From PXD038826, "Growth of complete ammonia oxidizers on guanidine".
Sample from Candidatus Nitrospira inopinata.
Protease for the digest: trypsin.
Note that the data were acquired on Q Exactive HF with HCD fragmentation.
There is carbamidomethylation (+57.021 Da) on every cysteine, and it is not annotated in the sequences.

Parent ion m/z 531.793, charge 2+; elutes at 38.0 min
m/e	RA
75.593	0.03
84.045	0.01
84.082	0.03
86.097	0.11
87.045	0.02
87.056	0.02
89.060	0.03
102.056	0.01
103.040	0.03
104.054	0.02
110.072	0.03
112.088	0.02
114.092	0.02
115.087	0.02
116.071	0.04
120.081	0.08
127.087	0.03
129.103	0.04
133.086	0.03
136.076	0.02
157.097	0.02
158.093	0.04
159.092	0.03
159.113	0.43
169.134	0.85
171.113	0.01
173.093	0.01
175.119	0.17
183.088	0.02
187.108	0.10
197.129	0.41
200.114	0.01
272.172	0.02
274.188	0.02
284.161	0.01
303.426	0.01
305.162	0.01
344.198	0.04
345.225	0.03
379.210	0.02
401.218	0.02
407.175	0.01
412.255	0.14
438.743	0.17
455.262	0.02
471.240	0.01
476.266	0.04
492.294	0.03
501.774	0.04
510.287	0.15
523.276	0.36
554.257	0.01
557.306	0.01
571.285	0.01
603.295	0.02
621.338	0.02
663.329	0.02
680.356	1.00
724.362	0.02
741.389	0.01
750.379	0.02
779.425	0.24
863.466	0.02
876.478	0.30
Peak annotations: [(175.119, "y1+"), (274.188, "y2+"), (345.225, "y3+"), (476.266, "y4+"), (680.356, "y6+"), (779.425, "y7+"), (876.478, "y8+"), (438.743, "y8++"), (187.108, "b2+"), (284.161, "b3+"), (158.093, "y1-NH3+"), (663.329, "y6-NH3+"), (159.113, "a2+"), (523.276, "p-NH3++"), (169.134, "internal VP-CO"), (171.113, "internal AV"), (197.129, "internal VP"), (344.198, "internal PVF"), (401.218, "internal PVFG"), (407.175, "internal FGMA"), (603.295, "internal PVFGMA"), (104.054, "imm. M"), (112.088, "imm. R-NH3"), (120.081, "imm. F")]
Suggested sequence: SVPVFGMAVR
Chance of being right: 0.99
Intensity explained: 79%; Bond coverage: 7 of 9; Protein's organism: Candidatus Nitrospira; Residues the ladder does not order: S1-V2, F5-G6